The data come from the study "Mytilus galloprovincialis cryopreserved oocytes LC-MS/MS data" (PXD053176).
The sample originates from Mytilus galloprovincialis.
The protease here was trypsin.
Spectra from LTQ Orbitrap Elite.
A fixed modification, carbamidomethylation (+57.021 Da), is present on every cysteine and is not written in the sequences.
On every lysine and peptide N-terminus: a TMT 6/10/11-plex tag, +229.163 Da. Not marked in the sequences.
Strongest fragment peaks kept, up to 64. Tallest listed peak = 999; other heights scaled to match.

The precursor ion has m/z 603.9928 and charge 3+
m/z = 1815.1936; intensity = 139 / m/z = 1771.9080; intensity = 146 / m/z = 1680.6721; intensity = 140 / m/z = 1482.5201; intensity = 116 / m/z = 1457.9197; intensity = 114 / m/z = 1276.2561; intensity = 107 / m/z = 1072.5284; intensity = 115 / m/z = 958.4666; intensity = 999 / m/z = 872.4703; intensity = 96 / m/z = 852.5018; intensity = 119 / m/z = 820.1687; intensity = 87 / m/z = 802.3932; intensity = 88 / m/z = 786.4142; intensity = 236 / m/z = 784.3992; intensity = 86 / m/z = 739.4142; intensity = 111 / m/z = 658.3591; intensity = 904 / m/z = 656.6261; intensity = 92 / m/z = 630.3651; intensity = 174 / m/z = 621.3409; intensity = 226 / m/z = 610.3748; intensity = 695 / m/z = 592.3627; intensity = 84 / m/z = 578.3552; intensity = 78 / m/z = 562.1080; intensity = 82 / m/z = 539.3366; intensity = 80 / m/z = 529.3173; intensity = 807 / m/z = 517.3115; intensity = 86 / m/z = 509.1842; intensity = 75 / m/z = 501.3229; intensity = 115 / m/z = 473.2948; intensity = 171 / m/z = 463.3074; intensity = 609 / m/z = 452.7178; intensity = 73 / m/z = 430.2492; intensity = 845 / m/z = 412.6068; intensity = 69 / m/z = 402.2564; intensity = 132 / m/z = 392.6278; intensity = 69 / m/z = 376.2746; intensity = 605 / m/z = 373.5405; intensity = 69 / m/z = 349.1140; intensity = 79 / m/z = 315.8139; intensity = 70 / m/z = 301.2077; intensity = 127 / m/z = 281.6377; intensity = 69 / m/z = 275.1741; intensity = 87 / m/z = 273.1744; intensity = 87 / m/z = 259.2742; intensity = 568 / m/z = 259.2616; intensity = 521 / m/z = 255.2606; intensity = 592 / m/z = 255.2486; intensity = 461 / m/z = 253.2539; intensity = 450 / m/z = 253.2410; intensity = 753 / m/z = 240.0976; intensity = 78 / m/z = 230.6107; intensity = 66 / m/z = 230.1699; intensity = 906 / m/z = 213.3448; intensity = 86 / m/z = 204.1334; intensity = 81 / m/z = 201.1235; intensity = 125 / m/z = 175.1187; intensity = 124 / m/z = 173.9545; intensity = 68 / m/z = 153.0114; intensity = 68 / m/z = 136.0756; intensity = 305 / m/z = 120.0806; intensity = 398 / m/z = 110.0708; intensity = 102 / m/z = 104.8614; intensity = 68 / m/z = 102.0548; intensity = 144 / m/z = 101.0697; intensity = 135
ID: AEVEQGDLEFSK, very strong, 99%
Formula: C74[13C]8H130N16[15N]2O27; Matched intensity: 53%; Bonds covered: 10 of 11; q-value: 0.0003; Source protein: Reverse transcriptase domain-containing protein (MGAL_10B089913, A0A8B6BZ12); Residues: 356-367
Annotated peaks: 101.0697 imm. Q, 102.0548 imm. E, 120.0806 imm. F, 230.1699 intact tag, 301.2077 b1, 376.2746 y1, 402.2564 a2, 430.2492 b2, 463.3074 y2, 501.3229 a3, 529.3173 b3, 592.3627 y3-H2O, 610.3748 y3, 630.3651 a4, 658.3591 b4, 739.4142 y4, 786.4142 b5, 852.5018 y5, 958.4666 b7